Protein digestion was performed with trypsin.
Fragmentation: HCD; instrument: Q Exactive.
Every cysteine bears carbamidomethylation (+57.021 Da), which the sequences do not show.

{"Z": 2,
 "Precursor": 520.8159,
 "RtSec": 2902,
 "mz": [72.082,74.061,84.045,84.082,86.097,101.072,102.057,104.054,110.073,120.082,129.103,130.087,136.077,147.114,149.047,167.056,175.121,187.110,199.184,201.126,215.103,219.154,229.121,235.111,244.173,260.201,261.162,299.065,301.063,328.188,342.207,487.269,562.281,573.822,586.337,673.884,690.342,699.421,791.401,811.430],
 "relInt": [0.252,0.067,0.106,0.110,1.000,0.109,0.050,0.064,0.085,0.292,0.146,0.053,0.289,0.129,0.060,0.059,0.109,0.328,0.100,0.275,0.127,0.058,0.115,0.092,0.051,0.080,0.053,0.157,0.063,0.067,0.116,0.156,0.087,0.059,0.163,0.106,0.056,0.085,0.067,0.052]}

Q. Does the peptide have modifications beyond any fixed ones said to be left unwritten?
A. No reportable modification.

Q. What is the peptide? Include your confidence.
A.
1. IDILVGTPGR, 99%

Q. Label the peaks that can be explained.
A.
* 86.097 = imm(L/I)
* 201.126 = a2
* 72.082 = imm(V)
* 586.337 = y6
* 487.269 = y5
* 342.207 = b3
* 229.121 = b2
* 175.121 = y1
* 699.421 = y7
* 74.061 = imm(T)